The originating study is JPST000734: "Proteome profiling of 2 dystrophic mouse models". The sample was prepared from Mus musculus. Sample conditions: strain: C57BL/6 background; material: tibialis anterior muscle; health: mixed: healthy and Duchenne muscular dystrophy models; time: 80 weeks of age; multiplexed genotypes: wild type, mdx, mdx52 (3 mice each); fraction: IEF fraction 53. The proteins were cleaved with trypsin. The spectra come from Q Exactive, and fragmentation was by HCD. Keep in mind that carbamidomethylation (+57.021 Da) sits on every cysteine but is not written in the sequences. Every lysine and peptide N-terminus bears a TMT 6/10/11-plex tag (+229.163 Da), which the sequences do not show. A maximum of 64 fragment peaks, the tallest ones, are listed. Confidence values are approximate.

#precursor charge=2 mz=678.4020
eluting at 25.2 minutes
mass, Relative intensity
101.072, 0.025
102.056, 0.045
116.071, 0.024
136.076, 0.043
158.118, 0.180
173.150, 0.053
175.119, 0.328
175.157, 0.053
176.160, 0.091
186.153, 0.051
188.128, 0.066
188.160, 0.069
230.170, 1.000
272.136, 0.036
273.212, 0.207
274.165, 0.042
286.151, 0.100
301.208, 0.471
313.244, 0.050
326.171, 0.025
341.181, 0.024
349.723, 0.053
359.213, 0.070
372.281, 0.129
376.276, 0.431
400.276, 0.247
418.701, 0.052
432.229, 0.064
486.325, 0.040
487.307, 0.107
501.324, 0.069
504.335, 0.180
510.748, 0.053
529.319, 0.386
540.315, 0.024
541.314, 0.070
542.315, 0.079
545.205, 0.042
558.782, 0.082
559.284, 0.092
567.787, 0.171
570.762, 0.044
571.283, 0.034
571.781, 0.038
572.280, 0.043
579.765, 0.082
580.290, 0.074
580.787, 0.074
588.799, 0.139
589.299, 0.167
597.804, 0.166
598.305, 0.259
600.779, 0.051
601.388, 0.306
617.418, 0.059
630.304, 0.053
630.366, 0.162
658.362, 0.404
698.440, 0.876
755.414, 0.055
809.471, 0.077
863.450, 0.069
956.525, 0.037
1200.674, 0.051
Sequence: AVEEPPQK - 0.99
Mods: only the fixed ones
Theoretical neutral mass: 1354.7862 Da
Backbone bonds with an ion: 7 of 7
Taxon: Mus musculus
Peak identities: Q immonium = 101.07, E immonium = 102.06, whole tag = 230.17, a1 = 273.21, b1 = 301.21, y4^2 = 349.72, a2 = 372.28, y1 = 376.28, b2 = 400.28, y2-H2O = 486.33, y2-NH3 = 487.31, a3 = 501.32, y2 = 504.34, b3 = 529.32, y3 = 601.39, a4 = 630.37, b4 = 658.36, y4 = 698.44, b5 = 755.41, y5-H2O = 809.47, y6 = 956.53